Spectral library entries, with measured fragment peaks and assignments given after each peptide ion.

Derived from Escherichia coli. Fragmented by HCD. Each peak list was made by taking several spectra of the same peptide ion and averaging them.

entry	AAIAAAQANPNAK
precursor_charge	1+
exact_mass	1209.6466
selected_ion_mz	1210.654
| peak_mz | rel_int | label |
| :-: | :-: | :-: |
| 429.245 | 100 | y_4 |
| 543.289 | 43 | y_5 |
| 398.239 | 34 | b_5 |
| 668.370 | 31 | b_8 |
| 469.276 | 30 | b_6 |
| 614.324 | 27 | y_6 |
| 597.336 | 21 | b_7 |
| 356.193 | 20 |  |
| 285.155 | 19 |  |
| 97.369 | 15 |  |
| 370.247 | 13 | a_5 |
| 412.220 | 12 |  |
| 526.268 | 12 |  |
| 1193.629 | 12 | parent-NH3 |
| 782.419 | 11 | b_9 |
| 413.216 | 11 |  |
| 742.386 | 11 | y_7 |
| 725.357 | 10 | y_7-NH3 |
| 813.424 | 9 | y_8 |
| 555.291 | 9 |  |
| 86.097 | 8 | imm. L/I |
| 884.461 | 7 | y_9 |
| 424.257 | 7 |  |
| 441.285 | 6 | a_6 |
| 218.151 | 5 | y_2 |
| 214.119 | 5 | int AAA |
| 481.243 | 5 |  |
| 134.518 | 5 |  |
| 314.147 | 5 | int QAN |
| 765.390 | 5 | b_9-NH3 |
| 484.254 | 4 |  |
| 737.393 | 4 |  |
| 353.219 | 4 |  |
| 315.168 | 4 |  |
| 332.193 | 4 | y_3 |
| 411.240 | 4 | y_4-H2O |
| 955.491 | 3 | y_10 |
| 134.509 | 3 |  |
| 527.264 | 3 |  |
| 129.103 | 3 | y_1-H2O |
Certainty: firm

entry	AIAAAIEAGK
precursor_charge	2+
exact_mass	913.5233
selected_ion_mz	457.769
| peak_mz | rel_int | label |
| :-: | :-: | :-: |
| 157.134 | 100 | a_2 |
| 730.410 | 41 | y_8 |
| 185.129 | 40 | b_2 |
| 199.181 | 25 |  |
| 275.172 | 19 | y_3 |
| 129.103 | 15 | y_1-H2O |
| 588.336 | 15 | y_6 |
| 659.373 | 15 | y_7 |
| 404.215 | 14 | y_4 |
| 214.119 | 12 | int AAA |
| 143.118 | 11 |  |
| 171.113 | 11 |  |
| 175.120 | 9 |  |
| 517.299 | 9 | y_5 |
| 227.176 | 9 |  |
| 147.113 | 8 | y_1 |
| 204.135 | 8 | y_2 |
| 110.072 | 7 |  |
| 386.204 | 7 | y_4-H2O |
| 143.082 | 6 | int AA |
| 299.208 | 5 |  |
| 115.087 | 5 | int AA-CO |
| 136.076 | 5 |  |
| 130.087 | 5 | y_1-NH3 |
| 159.092 | 5 |  |
| 141.102 | 4 |  |
| 120.081 | 4 |  |
| 343.162 | 4 |  |
| 159.077 | 4 |  |
| 414.199 | 4 |  |
| 186.125 | 3 | y_2-H2O |
| 169.098 | 3 |  |
| 185.165 | 3 |  |
| 285.156 | 3 |  |
| 101.072 | 3 |  |
| 243.134 | 3 | int IE |
| 211.144 | 2 |  |
| 527.284 | 2 |  |
| 130.065 | 2 |  |
| 428.252 | 2 |  |
Certainty: firm